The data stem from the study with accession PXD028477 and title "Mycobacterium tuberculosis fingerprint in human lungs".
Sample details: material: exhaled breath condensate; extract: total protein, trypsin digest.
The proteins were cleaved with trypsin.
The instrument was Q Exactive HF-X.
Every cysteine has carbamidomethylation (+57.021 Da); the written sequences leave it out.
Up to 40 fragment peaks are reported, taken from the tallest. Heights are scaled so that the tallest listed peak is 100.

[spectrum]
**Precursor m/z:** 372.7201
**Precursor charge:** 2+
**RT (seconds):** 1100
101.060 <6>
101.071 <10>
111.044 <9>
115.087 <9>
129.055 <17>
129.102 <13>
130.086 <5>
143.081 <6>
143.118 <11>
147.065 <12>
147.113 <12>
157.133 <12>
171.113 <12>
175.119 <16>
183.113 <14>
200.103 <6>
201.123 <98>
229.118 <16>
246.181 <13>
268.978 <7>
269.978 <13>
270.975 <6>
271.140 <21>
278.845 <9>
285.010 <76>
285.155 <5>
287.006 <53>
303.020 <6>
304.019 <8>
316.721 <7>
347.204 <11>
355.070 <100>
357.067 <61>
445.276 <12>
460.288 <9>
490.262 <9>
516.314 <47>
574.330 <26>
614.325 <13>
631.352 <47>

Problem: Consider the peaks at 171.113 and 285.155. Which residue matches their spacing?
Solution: The match is asparagine (N): gap 114.042, residue mass 114.043.

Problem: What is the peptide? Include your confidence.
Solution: LGNLTAR (very high, 99%)

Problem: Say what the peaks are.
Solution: 143.118 a2, 171.113 b2, 175.119 y1, 285.155 b3, 347.204 y3, 460.288 y4, 574.330 y5, 614.325 y6-NH3, 631.352 y6

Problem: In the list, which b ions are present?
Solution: b2 and b3.

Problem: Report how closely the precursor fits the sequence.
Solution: A theoretical m/z of 372.7218 puts the error at -4.5 ppm.